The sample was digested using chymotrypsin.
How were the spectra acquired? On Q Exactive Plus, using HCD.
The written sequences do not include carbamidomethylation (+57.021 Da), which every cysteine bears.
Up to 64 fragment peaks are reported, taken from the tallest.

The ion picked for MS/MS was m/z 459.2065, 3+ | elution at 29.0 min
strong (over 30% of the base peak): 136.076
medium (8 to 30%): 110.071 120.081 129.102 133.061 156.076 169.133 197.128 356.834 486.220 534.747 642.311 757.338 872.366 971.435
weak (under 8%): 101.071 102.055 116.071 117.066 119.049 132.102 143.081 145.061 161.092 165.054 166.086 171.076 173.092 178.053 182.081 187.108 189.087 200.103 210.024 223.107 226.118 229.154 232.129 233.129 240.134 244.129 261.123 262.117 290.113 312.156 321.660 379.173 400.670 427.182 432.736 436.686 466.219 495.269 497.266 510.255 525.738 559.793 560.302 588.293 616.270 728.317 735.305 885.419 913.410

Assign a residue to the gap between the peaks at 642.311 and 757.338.
The peaks are 115.027 apart, matching aspartate (D) with residue mass 115.027.

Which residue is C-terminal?
Histidine, H.

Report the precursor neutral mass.
The calculation (m/z − 1.00728) × 3 returns 1374.598 Da.

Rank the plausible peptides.
* GSYPVDDGCRIH | 99%

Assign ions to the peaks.
110.071: immonium H, 117.066: a2, 136.076: immonium Y, 145.061: b2, 156.076: y1, 169.133: internal PV-CO, 197.128: internal PV, 233.129: internal YP-CO, 261.123: internal YP, 290.113: b3-H2O, 312.156: internal PVD, 321.660: y5++, 356.834: y9+++, 379.173: y6++, 427.182: internal PVDD, 436.686: y7++, 486.220: y8++, 525.738: y9-H2O++, 534.747: y9++, 642.311: y5, 757.338: y6, 872.366: y7, 971.435: y8